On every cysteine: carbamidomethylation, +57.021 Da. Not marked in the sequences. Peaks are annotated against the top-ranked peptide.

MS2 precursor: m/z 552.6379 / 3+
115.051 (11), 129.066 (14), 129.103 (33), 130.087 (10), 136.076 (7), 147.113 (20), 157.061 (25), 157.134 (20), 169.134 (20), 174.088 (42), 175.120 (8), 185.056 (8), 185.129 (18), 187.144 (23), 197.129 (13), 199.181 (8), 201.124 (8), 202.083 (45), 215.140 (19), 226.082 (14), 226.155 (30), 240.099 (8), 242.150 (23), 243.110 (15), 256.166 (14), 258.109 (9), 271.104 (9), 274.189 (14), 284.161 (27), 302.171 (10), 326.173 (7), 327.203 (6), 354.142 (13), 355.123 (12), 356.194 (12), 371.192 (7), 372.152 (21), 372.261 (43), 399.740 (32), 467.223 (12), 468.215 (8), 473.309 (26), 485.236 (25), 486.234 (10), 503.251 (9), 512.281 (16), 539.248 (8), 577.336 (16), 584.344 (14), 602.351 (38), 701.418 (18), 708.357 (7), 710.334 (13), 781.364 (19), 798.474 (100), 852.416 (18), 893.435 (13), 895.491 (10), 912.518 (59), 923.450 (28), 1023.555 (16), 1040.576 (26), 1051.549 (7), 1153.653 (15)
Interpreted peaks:
  129.103 y1-H2O
  130.087 y1-NH3
  147.113 y1
  169.134 int(PV-CO)
  174.088 a2
  185.056 b2-NH3
  187.144 int(TI-CO)
  197.129 int(PV)
  202.083 b2
  215.140 int(TI)
  226.155 int(PK)
  242.150 int(IQ)
  243.110 int(QN)
  271.104 b3-H2O
  284.161 int(STI-H2O)
  302.171 int(STI)
  326.173 int(PVE)
  327.203 int(TPK)
  356.194 int(IQN)
  372.152 b4-H2O
  372.261 y3
  399.740 y7++
  473.309 y4
  485.236 b5-H2O
  503.251 b5
  512.281 y9-NH3++
  577.336 y10++
  584.344 y5-H2O
  602.351 y5
  701.418 y6
  798.474 y7
  895.491 y8-NH3
  912.518 y8
  1023.555 y9-NH3
  1040.576 y9
  1153.653 y10
Proposed peptides:
  NSSTIIQNPVETPKK [99%]
Modifications: none
Calculated monoisotopic mass: 1654.8890 Da
Precursor error: +1.7 ppm
Share of listed intensity explained: 71%
Residues the ladder does not order: N1-S2, S3-I5, P13-K14

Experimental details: Species of origin: Homo sapiens. Experimental condition: treatment: SP1 motif DNA; method: label-free; digestion: trypsin and LysC. The peptides result from digestion with trypsin. MS/MS fragmentation: HCD.